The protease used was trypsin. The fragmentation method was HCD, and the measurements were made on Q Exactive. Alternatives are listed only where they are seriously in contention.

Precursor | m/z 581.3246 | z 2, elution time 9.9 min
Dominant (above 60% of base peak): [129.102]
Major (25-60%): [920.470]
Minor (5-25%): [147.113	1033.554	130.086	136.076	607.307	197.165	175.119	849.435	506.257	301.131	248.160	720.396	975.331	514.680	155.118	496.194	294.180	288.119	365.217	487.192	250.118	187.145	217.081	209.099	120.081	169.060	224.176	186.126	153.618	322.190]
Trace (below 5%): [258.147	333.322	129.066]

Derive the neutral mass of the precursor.
1160.635 Da, obtained as 2 × (m/z − 1.00728).

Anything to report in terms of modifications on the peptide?
Negative.

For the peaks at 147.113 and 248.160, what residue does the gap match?
Between the peaks lies a gap of 101.047, matching threonine (T), for which the residue mass is 101.048.

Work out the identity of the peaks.
129.102,y1-18
920.470,y9
147.113,y1
1033.554,y10
130.086,y1-17
607.307,y6
849.435,y8
506.257,y5
248.160,y2
720.396,y7
224.176,b2-18

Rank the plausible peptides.
KLAEITGNSTK (confidence 0.99)

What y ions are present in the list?
y1, y2, y5, y6, y7, y8, y9 and y10.

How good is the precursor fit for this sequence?
The expected m/z is 581.3273, making the error -4.7 ppm.

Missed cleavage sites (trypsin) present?
Yes, 1; the enzyme did not cut after K1.